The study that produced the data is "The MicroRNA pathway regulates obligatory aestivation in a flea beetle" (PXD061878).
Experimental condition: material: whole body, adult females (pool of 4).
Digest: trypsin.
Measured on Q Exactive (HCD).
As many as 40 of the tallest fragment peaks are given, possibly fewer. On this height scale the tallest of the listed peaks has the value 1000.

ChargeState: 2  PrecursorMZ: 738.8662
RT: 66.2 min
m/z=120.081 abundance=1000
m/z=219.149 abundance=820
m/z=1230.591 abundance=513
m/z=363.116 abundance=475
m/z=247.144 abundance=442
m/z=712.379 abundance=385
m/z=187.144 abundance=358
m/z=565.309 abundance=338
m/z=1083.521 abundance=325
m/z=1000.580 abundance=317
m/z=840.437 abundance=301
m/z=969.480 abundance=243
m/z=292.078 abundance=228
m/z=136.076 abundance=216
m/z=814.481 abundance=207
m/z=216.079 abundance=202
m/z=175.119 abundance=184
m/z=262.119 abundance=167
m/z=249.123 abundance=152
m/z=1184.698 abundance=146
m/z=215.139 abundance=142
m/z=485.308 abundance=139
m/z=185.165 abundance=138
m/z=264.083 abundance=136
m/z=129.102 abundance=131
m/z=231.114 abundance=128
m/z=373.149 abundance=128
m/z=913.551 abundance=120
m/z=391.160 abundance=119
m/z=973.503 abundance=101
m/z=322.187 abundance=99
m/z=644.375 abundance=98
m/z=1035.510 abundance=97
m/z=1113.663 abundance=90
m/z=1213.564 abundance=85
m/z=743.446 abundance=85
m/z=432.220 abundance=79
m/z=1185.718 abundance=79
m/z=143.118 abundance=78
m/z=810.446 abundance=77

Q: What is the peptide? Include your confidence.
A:
1. FVFNEQFGSVFR	almost certain

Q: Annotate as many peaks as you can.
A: 120.08 = imm(F) | 175.12 = y1 | 219.15 = a2 | 247.14 = b2 | 262.12 = int(FN) | 322.19 = y2 | 373.15 = int(FNE-H2O) | 391.16 = int(FNE) | 565.31 = y5 | 712.38 = y6 | 840.44 = y7 | 969.48 = y8 | 1083.52 = y9 | 1213.56 = y10-NH3 | 1230.59 = y10

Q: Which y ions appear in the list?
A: y1, y2, y5, y6, y7, y8, y9 and y10.

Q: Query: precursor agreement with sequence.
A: A theoretical m/z of 738.8672 puts the error at -1.3 ppm.

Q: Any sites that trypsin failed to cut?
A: No missed cleavages.